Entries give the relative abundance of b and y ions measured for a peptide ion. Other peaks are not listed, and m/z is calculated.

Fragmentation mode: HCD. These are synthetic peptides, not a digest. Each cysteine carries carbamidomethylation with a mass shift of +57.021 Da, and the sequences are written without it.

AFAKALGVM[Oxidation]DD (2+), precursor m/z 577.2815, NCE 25
pk 134.045 50 y1
pk 219.113 61 b2
pk 249.072 100 y2
pk 290.150 15 b3
pk 396.107 99 y3
pk 453.249 13 b9^2
pk 489.282 12 b5
pk 495.176 12 y4
pk 510.763 10 b10^2
pk 552.197 32 y5
pk 602.366 64 b6
pk 659.388 11 b7
pk 665.281 12 y6
pk 758.456 49 b8
pk 864.413 14 y8
pk 905.491 18 b9
pk 935.450 35 y9

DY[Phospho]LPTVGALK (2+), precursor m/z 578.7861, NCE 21
pk 147.113 5 y1
pk 260.197 3 y2
pk 343.216 2 y7^2
pk 359.064 65 b2
pk 388.255 12 y4
pk 399.758 1 y8^2
pk 472.148 57 b3
pk 487.324 3 y5
pk 588.372 4 y6
pk 670.248 2 b5
pk 685.424 100 y7
pk 769.317 4 b6
pk 798.508 30 y8
pk 1010.459 2 b9

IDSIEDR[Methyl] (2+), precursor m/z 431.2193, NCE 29
pk 189.135 26 y1
pk 229.118 34 b2
pk 304.162 19 y2
pk 316.150 8 b3
pk 433.204 34 y3
pk 546.288 12 y4
pk 633.320 100 y5
pk 748.347 93 y6